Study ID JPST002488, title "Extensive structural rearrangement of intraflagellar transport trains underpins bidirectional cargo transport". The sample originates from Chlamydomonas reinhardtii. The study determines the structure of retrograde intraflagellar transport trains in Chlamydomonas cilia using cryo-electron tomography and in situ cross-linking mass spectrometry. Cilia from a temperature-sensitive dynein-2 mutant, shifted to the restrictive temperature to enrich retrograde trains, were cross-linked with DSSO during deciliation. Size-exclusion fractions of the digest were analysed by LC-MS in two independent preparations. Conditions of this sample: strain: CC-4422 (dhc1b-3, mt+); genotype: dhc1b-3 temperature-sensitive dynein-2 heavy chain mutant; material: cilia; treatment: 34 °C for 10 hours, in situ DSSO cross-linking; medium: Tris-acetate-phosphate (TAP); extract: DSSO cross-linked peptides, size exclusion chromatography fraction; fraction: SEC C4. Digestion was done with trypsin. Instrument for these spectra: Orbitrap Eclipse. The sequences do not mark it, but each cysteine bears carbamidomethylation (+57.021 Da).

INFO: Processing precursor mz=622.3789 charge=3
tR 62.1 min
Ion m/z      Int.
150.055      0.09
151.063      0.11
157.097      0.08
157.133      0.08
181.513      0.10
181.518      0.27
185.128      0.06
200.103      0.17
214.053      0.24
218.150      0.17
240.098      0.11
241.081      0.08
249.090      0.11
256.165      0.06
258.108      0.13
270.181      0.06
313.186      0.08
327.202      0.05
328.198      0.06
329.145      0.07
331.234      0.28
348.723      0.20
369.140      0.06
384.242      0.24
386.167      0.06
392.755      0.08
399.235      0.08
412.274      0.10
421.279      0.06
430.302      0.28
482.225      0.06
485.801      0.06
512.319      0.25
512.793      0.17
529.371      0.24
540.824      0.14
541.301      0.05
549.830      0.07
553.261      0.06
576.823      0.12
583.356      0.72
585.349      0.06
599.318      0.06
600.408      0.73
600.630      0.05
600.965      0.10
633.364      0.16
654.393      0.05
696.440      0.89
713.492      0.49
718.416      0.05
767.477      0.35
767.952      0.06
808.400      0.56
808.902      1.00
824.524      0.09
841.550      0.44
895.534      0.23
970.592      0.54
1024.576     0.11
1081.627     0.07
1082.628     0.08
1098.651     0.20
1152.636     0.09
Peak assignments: [(696.440, "b7"), (600.408, "y6"), (583.356, "b6"), (970.592, "y9"), (713.492, "y7"), (841.550, "y8"), (767.477, "b8"), (331.234, "y3"), (430.302, "y4"), (512.319, "b5"), (384.242, "b8 2+"), (529.371, "y5"), (895.534, "b9"), (1098.651, "y10"), (348.723, "b7 2+"), (512.793, "b10 2+"), (218.150, "y2"), (200.103, "internal QA"), (633.364, "b12 2+"), (540.824, "y10-H2O 2+"), (258.108, "internal QE"), (576.823, "b11 2+"), (1024.576, "b10"), (240.098, "internal QE-H2O"), (1152.636, "b11"), (824.524, "y8-NH3"), (313.186, "internal LAQ"), (157.133, "internal AL-CO"), (1082.628, "y10-NH3 13C"), (399.235, "b4"), (329.145, "internal AQE"), (1081.627, "y10-NH3"), (549.830, "y10 2+"), (256.165, "internal AAL"), (185.128, "internal AL"), (328.198, "b3"), (421.279, "y8 2+"), (585.349, "y11 2+"), (270.181, "internal AVV"), (386.167, "internal QEQ"), (767.952, "b15 2+"), (485.801, "y9 2+"), (327.202, "internal AALA"), (718.416, "b14 2+")]
Best candidate: KQAALALAQEQLAVVLAK
Confidence: 99%
Modifications: none
Elemental formula: C84H149N23O24
Intensity explained: 72%
Backbone bonds with an ion: 14 of 17
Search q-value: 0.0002
Neutral mass: 1864.115 Da
Residues whose order the peaks leave open: K1-A3, A17-K18